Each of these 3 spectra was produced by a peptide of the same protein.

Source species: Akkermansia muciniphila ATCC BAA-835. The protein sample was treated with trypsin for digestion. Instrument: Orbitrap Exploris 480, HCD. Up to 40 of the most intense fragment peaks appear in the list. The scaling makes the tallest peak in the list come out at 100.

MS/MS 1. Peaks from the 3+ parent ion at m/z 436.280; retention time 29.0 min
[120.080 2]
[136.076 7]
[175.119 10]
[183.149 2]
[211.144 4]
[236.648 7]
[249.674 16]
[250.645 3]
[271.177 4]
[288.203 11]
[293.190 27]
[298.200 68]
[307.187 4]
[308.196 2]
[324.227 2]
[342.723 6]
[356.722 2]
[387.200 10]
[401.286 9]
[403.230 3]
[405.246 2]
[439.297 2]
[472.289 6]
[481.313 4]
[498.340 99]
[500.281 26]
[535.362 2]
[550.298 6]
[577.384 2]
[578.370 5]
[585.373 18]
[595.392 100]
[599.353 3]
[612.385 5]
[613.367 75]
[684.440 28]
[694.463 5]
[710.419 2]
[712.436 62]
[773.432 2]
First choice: TERIIVPPIIR
Conf.: 99%
Assigned peaks:
[120.080 2] [unassigned]
[136.076 7] [unassigned]
[175.119 10] [y1]
[183.149 2] [PI-28 internal]
[211.144 4] [PI internal]
[236.648 7] [unassigned]
[249.674 16] [y4^2]
[250.645 3] [b4^2]
[271.177 4] [y2-17]
[288.203 11] [y2]
[293.190 27] [unassigned]
[298.200 68] [y5^2]
[307.187 4] [b5^2]
[308.196 2] [PPI internal]
[324.227 2] [PII internal]
[342.723 6] [unassigned]
[356.722 2] [b6^2]
[387.200 10] [b3]
[401.286 9] [y3]
[403.230 3] [unassigned]
[405.246 2] [b7^2]
[439.297 2] [unassigned]
[472.289 6] [a4]
[481.313 4] [y4-17]
[498.340 99] [y4]
[500.281 26] [b4]
[535.362 2] [unassigned]
[550.298 6] [unassigned]
[577.384 2] [unassigned]
[578.370 5] [y5-17]
[585.373 18] [a5]
[595.392 100] [y5]
[599.353 3] [unassigned]
[612.385 5] [unassigned]
[613.367 75] [b5]
[684.440 28] [a6]
[694.463 5] [y6]
[710.419 2] [unassigned]
[712.436 62] [b6]
[773.432 2] [unassigned]

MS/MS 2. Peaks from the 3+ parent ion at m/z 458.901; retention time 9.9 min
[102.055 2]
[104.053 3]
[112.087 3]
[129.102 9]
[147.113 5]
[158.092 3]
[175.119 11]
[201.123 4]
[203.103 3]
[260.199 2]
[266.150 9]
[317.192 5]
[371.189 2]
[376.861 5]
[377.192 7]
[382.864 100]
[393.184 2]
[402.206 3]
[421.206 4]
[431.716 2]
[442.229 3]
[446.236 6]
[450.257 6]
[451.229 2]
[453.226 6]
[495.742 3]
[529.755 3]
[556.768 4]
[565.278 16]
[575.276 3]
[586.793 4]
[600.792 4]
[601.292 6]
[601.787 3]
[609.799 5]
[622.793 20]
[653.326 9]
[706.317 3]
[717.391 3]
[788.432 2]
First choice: LDQRRMEEAAR
Conf.: 98%
Assigned peaks:
[102.055 2] [Imm-E]
[104.053 3] [Imm-M]
[112.087 3] [Imm-R-17]
[129.102 9] [unassigned]
[147.113 5] [unassigned]
[158.092 3] [y1-17]
[175.119 11] [y1]
[201.123 4] [a2]
[203.103 3] [unassigned]
[260.199 2] [unassigned]
[266.150 9] [unassigned]
[317.192 5] [y3]
[371.189 2] [unassigned]
[376.861 5] [unassigned]
[377.192 7] [unassigned]
[382.864 100] [y9^3]
[393.184 2] [unassigned]
[402.206 3] [unassigned]
[421.206 4] [y10^3]
[431.716 2] [y7^2]
[442.229 3] [unassigned]
[446.236 6] [y4]
[450.257 6] [unassigned]
[451.229 2] [unassigned]
[453.226 6] [precursor-17^3]
[495.742 3] [unassigned]
[529.755 3] [b8^2]
[556.768 4] [b9-17^2]
[565.278 16] [b9^2]
[575.276 3] [y5]
[586.793 4] [unassigned]
[600.792 4] [b10^2]
[601.292 6] [unassigned]
[601.787 3] [unassigned]
[609.799 5] [unassigned]
[622.793 20] [y10-17^2]
[653.326 9] [unassigned]
[706.317 3] [y6]
[717.391 3] [unassigned]
[788.432 2] [unassigned]

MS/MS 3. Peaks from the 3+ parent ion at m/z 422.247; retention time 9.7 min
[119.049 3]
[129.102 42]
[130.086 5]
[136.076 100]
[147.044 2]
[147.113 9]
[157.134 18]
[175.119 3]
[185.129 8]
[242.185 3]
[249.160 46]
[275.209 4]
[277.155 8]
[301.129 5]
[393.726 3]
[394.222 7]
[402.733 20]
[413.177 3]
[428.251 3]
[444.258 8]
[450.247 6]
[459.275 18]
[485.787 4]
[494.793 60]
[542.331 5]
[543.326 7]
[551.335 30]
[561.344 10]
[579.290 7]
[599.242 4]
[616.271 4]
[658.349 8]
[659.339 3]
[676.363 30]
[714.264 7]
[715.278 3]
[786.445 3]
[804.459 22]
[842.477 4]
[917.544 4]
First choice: YLALKDGTQKK
Conf.: 99%
Assigned peaks:
[119.049 3] [unassigned]
[129.102 42] [y1-18]
[130.086 5] [y1-17]
[136.076 100] [Imm-Y]
[147.044 2] [unassigned]
[147.113 9] [y1]
[157.134 18] [LA-28 internal]
[175.119 3] [unassigned]
[185.129 8] [LA internal]
[242.185 3] [LK internal]
[249.160 46] [a2]
[275.209 4] [y2]
[277.155 8] [b2]
[301.129 5] [unassigned]
[393.726 3] [y7-18^2]
[394.222 7] [y7-17^2]
[402.733 20] [y7^2]
[413.177 3] [unassigned]
[428.251 3] [ALKD internal]
[444.258 8] [unassigned]
[450.247 6] [unassigned]
[459.275 18] [y8^2]
[485.787 4] [y9-18^2]
[494.793 60] [y9^2]
[542.331 5] [y10-18^2]
[543.326 7] [y5-18]
[551.335 30] [y10^2]
[561.344 10] [unassigned]
[579.290 7] [unassigned]
[599.242 4] [unassigned]
[616.271 4] [unassigned]
[658.349 8] [y6-18]
[659.339 3] [y6-17]
[676.363 30] [y6]
[714.264 7] [unassigned]
[715.278 3] [unassigned]
[786.445 3] [y7-18]
[804.459 22] [y7]
[842.477 4] [unassigned]
[917.544 4] [y8]

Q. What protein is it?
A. Uncharacterized protein (Amuc_1426, B2UKX5).

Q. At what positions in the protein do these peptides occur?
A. LDQRRMEEAAR (78-88), YLALKDGTQKK (196-206), TERIIVPPIIR (230-240).

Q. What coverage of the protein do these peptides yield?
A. The sequence coverage is 33 of 277 residues, equal to 12%.